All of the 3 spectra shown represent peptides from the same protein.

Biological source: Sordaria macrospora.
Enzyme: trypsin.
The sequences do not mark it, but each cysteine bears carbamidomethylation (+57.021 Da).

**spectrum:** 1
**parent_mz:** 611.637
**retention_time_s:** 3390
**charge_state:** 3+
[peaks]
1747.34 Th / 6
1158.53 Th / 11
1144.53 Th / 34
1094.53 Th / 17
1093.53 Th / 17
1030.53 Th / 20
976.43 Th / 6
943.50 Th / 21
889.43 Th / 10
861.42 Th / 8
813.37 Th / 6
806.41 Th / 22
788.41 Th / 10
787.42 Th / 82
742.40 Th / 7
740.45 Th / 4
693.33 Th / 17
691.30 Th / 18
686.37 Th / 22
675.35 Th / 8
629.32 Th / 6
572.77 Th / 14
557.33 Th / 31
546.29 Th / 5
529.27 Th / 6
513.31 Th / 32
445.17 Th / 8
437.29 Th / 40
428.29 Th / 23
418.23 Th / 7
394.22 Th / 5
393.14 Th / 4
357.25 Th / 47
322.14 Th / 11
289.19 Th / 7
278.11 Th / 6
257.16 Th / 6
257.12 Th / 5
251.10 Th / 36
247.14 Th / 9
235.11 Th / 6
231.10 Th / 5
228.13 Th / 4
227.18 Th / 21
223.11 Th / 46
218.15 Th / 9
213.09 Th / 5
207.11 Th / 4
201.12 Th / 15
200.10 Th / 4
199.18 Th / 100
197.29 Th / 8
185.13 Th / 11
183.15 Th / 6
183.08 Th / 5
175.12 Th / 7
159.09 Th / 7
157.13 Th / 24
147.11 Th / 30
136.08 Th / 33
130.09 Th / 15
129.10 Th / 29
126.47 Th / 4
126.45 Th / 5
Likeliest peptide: IISYAQGFM(+15.99)LM(+15.99)QEAAK
ID confidence: 99%
Labelled peaks: 147.11 y1 | 218.15 y2 | 289.19 y3 | 418.23 y4 | 546.29 y5 | 693.33 y6 | 806.41 y7 | 227.18 b2 | 129.10 y1-H2O | 130.09 y1-NH3 | 201.12 y2-NH3 | 199.18 a2 | 257.12 internal AQG | 322.14 internal SYA | 136.08 Imm-Y

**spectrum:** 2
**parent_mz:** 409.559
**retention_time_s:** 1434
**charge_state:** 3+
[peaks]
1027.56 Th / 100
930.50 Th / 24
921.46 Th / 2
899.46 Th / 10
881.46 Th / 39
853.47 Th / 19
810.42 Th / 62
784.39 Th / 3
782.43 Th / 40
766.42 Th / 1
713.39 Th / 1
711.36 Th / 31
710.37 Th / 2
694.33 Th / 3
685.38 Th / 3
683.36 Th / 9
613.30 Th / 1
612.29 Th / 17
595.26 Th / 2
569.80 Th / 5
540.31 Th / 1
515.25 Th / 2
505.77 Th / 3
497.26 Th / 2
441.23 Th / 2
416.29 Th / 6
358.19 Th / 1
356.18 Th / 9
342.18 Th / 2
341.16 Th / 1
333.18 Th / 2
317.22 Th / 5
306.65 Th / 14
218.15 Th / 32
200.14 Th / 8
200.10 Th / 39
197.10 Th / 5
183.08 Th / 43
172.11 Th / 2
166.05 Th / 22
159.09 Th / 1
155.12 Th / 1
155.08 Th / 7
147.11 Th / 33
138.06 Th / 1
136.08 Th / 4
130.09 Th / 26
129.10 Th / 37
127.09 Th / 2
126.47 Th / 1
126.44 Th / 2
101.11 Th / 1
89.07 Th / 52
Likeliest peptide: AQPGWRDVVAK
ID confidence: 99%
Labelled peaks: 147.11 y1 | 218.15 y2 | 317.22 y3 | 416.29 y4 | 930.50 y8 | 1027.56 y9 | 200.10 b2 | 129.10 y1-H2O | 130.09 y1-NH3 | 200.14 y2-H2O | 505.77 y9-NH3^2 | 569.80 y10-NH3^2 | 183.08 b2-NH3 | 172.11 a2 | 127.09 internal PG-CO | 155.08 internal PG | 341.16 internal PGW | 497.26 internal PGWR | 612.29 internal PGWRD | 711.36 internal PGWRDV | 101.11 Imm-K | 159.09 Imm-W

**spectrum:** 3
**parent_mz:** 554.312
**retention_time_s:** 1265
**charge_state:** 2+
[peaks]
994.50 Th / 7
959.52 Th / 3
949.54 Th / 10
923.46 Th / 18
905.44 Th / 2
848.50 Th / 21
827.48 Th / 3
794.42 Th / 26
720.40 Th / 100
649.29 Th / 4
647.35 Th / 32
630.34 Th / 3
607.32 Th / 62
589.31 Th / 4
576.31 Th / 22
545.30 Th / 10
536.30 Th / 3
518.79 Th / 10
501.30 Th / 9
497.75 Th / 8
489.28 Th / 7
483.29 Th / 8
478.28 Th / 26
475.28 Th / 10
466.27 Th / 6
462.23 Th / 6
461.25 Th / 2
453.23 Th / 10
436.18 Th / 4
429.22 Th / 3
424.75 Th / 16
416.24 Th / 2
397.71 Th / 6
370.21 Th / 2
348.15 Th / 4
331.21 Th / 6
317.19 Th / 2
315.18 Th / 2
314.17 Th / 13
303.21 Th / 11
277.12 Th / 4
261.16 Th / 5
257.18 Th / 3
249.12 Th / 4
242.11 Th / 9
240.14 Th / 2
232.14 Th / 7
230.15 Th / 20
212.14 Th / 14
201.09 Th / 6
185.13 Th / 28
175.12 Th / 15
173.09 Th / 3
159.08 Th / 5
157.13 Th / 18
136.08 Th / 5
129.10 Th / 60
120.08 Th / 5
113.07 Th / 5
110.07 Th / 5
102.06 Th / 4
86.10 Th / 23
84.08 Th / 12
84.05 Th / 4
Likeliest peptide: ASTKLEFVGR
ID confidence: 99%
Labelled peaks: 175.12 y1 | 232.14 y2 | 331.21 y3 | 478.28 y4 | 607.32 y5 | 720.40 y6 | 848.50 y7 | 424.75 y7^2 | 949.54 y8 | 475.28 y8^2 | 518.79 y9^2 | 159.08 b2 | 501.30 b5 | 630.34 b6 | 461.25 y4-NH3 | 589.31 y5-H2O | 416.24 y7-NH3^2 | 466.27 y8-H2O^2 | 242.11 b3-H2O | 370.21 b4-H2O | 483.29 b5-H2O | 545.30 prec-H2O^2 | 212.14 internal TK-H2O | 230.15 internal TK | 249.12 internal EF-CO | 277.12 internal EF | 86.10 Imm-L/I | 120.08 Imm-F

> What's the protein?
6-phosphogluconate dehydrogenase, decarboxylating (SMACR_02832, A0A8S9A005).

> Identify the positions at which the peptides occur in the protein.
ASTKLEFVGR (301-310), IISYAQGFMLMQEAAK (334-349), AQPGWRDVVAK (404-414).

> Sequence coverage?
covered=37; length=492 residues; coverage=8%